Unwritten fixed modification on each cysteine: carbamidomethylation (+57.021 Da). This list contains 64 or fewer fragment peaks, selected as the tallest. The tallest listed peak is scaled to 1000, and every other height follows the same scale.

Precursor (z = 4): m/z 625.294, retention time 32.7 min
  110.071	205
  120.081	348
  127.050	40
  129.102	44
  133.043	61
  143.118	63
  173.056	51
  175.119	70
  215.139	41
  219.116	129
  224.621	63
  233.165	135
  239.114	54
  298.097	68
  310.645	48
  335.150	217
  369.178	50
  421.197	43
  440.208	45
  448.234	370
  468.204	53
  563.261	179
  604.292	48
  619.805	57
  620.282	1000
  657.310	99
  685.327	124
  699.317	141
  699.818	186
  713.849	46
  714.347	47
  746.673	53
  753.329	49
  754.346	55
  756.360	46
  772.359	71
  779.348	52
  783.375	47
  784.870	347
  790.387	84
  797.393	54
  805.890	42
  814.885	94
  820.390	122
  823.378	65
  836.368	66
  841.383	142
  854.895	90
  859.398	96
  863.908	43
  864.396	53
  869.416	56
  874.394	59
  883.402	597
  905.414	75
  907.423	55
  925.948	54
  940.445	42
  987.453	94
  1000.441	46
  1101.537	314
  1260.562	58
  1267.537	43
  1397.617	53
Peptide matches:
1) FLTHGESSAGLCHPVDGIGDICR, firm
PTMs: only the fixed ones | Neutral mass: 2497.147 Da | Termini: one end was not made by the enzyme | Residues the ladder does not order: F1-L2, T3-E6, P14-V15
Peak labels:
* 110.071 = immonium H
* 120.081 = immonium F
* 133.043 = immonium C(cam)
* 173.056 = internal DG
* 175.119 = y1
* 215.139 = internal LT
* 224.621 = y3²⁺
* 233.165 = a2
* 239.114 = internal TH
* 298.097 = internal CH
* 310.645 = y5²⁺
* 335.150 = y2
* 369.178 = internal PVDG
* 421.197 = b8-H2O²⁺
* 448.234 = y3
* 468.204 = internal GLCH
* 563.261 = y4
* 619.805 = y11²⁺
* 620.282 = y5
* 685.327 = b6
* 699.317 = b13²⁺
* 699.818 = y12²⁺
* 746.673 = y21³⁺
* 754.346 = b7-H2O
* 756.360 = y13²⁺
* 772.359 = b7
* 784.870 = y14²⁺
* 790.387 = y7
* 820.390 = y15²⁺
* 841.383 = b8-H2O
* 854.895 = b16²⁺
* 859.398 = b8
* 863.908 = y16²⁺
* 874.394 = b17-H2O²⁺
* 883.402 = b17²⁺
* 905.414 = y8
* 907.423 = y17²⁺
* 987.453 = b10
* 1101.537 = y10
* 1260.562 = b12
* 1397.617 = b13

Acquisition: Source organism: Scophthalmus maximus. Recorded for this sample: material: liver lipid droplets; time: 48 hours post-injection; treatment: PBS injection (control). The proteins were cleaved with trypsin. Instrument: Q Exactive HF; fragmentation: HCD.